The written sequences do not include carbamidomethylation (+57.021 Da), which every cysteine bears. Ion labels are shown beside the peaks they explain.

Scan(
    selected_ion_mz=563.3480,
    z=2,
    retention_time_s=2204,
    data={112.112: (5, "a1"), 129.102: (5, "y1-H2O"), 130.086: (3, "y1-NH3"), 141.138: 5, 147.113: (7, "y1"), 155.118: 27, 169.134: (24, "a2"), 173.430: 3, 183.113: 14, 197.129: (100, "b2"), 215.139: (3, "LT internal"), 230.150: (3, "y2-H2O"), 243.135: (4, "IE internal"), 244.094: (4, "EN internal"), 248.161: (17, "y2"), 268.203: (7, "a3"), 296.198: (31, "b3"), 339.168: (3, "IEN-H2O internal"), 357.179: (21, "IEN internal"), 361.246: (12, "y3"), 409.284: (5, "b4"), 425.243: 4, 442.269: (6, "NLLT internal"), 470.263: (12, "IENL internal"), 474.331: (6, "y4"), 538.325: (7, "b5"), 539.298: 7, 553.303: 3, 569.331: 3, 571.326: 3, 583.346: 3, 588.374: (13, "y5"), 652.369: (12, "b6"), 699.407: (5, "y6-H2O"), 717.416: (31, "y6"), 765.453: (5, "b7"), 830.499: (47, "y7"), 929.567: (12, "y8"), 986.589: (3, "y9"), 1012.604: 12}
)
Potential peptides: {"(+26)-IGVIENLLTK": "90%"}
Share of listed intensity explained: 83%
Cleavages seen: 9 of 9
Source protein: Phosphoglycerate kinase (pgk, Q8RFN7)
Protein positions: 209-218
Taxon: Fusobacterium nucleatum
Observed mass: 1124.681 Da

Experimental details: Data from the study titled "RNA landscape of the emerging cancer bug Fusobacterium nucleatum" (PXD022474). Taxonomy: Fusobacterium nucleatum subsp. nucleatum ATCC 23726. Recorded for this sample: strain: ATCC 23726. The proteins were cleaved with trypsin. Acquisition: HCD on Orbitrap Fusion.